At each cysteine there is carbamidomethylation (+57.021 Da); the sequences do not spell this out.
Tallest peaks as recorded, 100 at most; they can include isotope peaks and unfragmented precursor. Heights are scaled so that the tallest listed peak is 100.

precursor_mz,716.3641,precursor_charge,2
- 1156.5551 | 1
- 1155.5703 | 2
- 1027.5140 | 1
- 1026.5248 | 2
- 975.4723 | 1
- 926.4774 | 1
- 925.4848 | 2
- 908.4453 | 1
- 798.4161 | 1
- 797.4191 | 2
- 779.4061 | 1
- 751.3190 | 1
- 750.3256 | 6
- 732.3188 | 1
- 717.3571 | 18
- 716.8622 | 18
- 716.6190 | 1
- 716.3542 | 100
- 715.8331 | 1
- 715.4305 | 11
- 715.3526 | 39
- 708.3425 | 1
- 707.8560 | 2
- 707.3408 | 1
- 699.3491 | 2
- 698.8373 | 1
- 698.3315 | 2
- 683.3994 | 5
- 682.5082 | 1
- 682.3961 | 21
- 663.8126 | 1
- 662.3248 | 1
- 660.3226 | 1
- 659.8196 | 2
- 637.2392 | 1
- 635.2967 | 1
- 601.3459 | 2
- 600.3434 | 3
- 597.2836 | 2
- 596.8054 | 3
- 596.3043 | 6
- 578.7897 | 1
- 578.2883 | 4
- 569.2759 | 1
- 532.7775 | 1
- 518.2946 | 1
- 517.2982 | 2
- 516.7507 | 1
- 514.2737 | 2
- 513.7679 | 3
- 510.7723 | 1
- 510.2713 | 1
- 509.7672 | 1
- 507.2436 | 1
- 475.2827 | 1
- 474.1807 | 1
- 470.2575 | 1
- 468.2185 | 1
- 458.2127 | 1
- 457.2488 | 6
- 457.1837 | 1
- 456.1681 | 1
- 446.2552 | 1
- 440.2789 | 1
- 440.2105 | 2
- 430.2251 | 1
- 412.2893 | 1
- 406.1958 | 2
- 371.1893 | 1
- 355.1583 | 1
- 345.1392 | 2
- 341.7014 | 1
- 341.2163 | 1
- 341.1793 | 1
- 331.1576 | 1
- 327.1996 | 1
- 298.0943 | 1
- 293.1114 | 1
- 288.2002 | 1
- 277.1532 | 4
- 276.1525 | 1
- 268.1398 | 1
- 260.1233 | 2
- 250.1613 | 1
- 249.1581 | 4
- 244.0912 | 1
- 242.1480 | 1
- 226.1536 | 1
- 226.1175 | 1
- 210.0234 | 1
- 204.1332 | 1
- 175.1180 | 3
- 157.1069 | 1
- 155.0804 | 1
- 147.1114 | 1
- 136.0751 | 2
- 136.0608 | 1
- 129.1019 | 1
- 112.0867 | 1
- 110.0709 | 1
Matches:
* LYETQDPKPGQR (prob. 99%)
PTMs: none; Formula: C62H98N18O21; Theoretical neutral mass: 1430.7154 Da; Mass error: -1.2 ppm; Explained intensity: 27%; Observed mass: 1430.714 Da; Residues whose order the peaks leave open: P7-K8, P9-Q11
Annotation: y6+ = 682.3961 | y4+ = 457.2488 | b6+ = 750.3256 | y6+ isotope = 683.3994 | a2+ = 249.1581 | y10++ = 578.2883 | b2+ = 277.1532 | y1+ = 175.1180 | y9++ = 513.7679 | y7+ = 797.4191 | immonium Y = 136.0751 | y11++ = 659.8196 | y9+ = 1026.5248 | y10+ = 1155.5703 | b3+ = 406.1958 | y8+ = 925.4848 | int. TQD = 345.1392 | y9++ isotope = 514.2737 | y11++ isotope = 660.3226 | b4+ = 507.2436 | int. ETQD = 474.1807 | y10++ isotope = 578.7897 | int. PK = 226.1536 | b6-H2O+ = 732.3188 | y6++ = 341.7014 | int. PG = 155.0804 | b5+ = 635.2967 | y7+ isotope = 798.4161 | y1-H2O+ = 157.1069 | int. QD = 244.0912 | b8+ = 975.4723 | y8-NH3+ = 908.4453 | int. YE = 293.1114 | int. DPK = 341.1793 | y7-H2O+ = 779.4061 | immonium R-NH3 = 112.0867 | a2+ isotope = 250.1613

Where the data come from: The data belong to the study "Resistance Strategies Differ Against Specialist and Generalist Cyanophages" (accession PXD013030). Conditions of this sample: organism: Synechococcus; treatment: cyanophage infection. The digesting enzyme was trypsin. MS instrument: Q Exactive | fragmentation: HCD.